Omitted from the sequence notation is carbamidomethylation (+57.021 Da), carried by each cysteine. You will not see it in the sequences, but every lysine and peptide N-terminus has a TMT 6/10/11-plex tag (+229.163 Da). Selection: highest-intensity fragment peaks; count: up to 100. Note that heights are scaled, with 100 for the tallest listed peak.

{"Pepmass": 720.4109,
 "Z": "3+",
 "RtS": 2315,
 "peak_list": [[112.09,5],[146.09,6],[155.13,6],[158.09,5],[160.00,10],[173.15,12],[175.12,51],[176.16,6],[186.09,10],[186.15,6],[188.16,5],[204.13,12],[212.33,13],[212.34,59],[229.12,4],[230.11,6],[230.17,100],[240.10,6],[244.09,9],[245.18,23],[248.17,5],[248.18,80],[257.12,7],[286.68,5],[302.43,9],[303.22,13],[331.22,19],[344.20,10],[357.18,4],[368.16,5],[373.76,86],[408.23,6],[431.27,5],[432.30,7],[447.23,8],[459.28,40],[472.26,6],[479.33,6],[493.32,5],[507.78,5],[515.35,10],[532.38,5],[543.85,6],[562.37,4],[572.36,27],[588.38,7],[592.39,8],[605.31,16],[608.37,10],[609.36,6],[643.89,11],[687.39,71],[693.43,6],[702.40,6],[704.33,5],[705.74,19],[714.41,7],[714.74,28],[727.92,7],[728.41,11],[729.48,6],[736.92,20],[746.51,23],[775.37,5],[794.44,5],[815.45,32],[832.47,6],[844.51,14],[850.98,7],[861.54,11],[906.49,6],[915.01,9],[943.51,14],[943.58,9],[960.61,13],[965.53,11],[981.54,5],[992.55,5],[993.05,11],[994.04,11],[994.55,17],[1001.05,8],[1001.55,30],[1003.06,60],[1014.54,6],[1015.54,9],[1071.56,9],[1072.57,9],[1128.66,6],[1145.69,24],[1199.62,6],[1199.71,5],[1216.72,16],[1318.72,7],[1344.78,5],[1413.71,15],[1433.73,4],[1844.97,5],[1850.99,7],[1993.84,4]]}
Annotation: 175.12: y1, 532.38: y2, 746.51: y4, 373.76: y4++, 861.54: y5, 431.27: y5++, 960.61: y6, 1145.69: y8, 1216.72: y9, 1344.78: y10, 736.92: y11++, 794.44: y12++, 850.98: y13++, 915.01: y14++, 331.22: b1, 459.28: b2, 572.36: b3, 687.39: b4, 815.45: b5, 943.51: b6, 1014.54: b7, 1071.56: b8, 1199.62: b9, 1413.71: b11, 158.09: y1-NH3, 515.35: y2-NH3, 729.48: y4-NH3, 844.51: y5-NH3, 943.58: y6-NH3, 1128.66: y8-NH3, 727.92: y11-H2O++, 728.41: y11-NH3++, 906.49: y14-NH3++, 303.22: a1, 714.41: prec-H2O+++, 714.74: prec-NH3+++, 186.09: int. GQ, 229.12: int. LD, 244.09: int. DQ, 257.12: int. QQ, 357.18: int. QLD, 112.09: imm R-NH3, 230.17: intact tag, 1072.57: b8 isotope
Leading candidate: TQLDQQAGQVDTLKR - 99%
Modifications: only the fixed ones | Matched intensity: 55% | Cleavages seen: 13 of 14 | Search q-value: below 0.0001 | Source protein: Membrane-associated 30 kD protein-like (Synpcc7942_0794, Q31Q43) | Residues: 106-120 | Taxon: Synechococcus elongatus

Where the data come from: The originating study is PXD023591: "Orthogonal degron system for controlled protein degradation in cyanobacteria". The sample material stems from Synechococcus elongatus PCC 7942 = FACHB-805. Sample details: strain: PCC 7942; method: TMT labelling, nanoLC-MS/MS Q Exactive HF-X, HCD DDA; mixed conditions: uninduced, 2 h induced, 4 h induced degron system (3 replicates each). The protein sample was treated with trypsin for digestion.